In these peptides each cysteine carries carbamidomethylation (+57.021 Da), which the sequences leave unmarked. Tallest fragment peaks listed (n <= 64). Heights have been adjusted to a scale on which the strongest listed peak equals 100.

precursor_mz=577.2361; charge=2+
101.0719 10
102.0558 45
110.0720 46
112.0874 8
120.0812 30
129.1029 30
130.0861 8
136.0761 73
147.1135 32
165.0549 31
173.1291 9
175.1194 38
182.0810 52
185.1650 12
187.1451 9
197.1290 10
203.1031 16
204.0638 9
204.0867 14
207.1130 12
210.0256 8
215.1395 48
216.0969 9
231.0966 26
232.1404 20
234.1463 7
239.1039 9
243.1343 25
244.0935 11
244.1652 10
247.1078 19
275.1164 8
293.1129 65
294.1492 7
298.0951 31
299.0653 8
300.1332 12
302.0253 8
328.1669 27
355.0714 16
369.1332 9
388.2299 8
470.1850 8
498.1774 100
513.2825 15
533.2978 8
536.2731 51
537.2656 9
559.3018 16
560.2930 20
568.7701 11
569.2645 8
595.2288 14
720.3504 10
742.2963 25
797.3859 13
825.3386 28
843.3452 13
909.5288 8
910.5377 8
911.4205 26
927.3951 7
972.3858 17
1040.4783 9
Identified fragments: y1 = 182.0810; b2 = 298.0951; b3 = 369.1332; b4 = 498.1774; b5 = 595.2288; b6 = 742.2963; b7 = 843.3452; b8 = 972.3858; y2-H2O = 293.1129; b7-H2O = 825.3386; imm. E = 102.0558; imm. H = 110.0720; imm. F = 120.0812; imm. Y = 136.0761
Match: HCAEPFTEY
ID confidence: secure, 99%
Not ruled out: nothing close
Error: +2.6 ppm
Share of listed intensity explained: 42%
Cleavages seen: 7 of 8
Source protein: NADH dehydrogenase [ubiquinone] 1 alpha subcomplex subunit 8 (NDUFA8, P51970)
Residues: 77-85
Protein's organism: Homo sapiens
Precursor neutral mass: 1152.458 Da
Cleavage: one end was not made by the enzyme
Residues the ladder does not order: H1-C2

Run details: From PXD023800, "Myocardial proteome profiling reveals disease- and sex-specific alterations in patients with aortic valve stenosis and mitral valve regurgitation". This sample is of Homo sapiens origin. Proteins were cut into peptides with trypsin. Fragment ions were generated by HCD.